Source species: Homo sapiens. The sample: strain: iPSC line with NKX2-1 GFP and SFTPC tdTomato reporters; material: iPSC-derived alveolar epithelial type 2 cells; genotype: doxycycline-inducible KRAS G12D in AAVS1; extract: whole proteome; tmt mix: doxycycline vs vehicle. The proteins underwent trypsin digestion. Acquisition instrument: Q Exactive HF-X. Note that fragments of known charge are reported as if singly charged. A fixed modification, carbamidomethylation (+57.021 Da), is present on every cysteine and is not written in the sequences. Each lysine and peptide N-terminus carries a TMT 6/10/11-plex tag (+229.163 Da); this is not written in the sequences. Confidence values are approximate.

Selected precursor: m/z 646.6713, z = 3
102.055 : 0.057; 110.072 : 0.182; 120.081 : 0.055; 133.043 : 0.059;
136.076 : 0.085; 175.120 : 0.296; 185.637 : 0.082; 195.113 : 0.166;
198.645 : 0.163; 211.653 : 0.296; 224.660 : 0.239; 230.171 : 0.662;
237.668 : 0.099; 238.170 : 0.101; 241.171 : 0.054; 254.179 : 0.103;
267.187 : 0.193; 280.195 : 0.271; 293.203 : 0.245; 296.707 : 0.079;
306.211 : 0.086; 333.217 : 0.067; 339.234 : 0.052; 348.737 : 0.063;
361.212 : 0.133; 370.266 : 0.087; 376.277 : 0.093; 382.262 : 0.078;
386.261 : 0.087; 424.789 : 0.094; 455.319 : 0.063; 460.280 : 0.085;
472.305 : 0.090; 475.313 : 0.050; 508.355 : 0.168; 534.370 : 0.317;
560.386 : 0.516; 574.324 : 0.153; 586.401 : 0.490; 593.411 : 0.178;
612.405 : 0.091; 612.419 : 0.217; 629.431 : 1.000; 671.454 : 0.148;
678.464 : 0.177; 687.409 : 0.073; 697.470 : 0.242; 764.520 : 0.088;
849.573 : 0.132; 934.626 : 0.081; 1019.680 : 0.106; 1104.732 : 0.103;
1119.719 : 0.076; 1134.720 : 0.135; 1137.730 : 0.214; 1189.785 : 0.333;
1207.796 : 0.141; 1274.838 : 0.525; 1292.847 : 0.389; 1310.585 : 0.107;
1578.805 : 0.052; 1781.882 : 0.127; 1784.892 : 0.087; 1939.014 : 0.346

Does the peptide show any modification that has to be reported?
No, there is none to report.

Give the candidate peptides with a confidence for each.
  MVNLSECMDPKR: 0.99

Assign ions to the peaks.
  102.055 imm(E)
  133.043 imm(C(cam))
  175.120 y1
  230.171 intact tag
  333.217 a1
  361.212 b1
  460.280 b2
  574.324 b3
  612.405 y3-17
  629.431 y3
  687.409 b4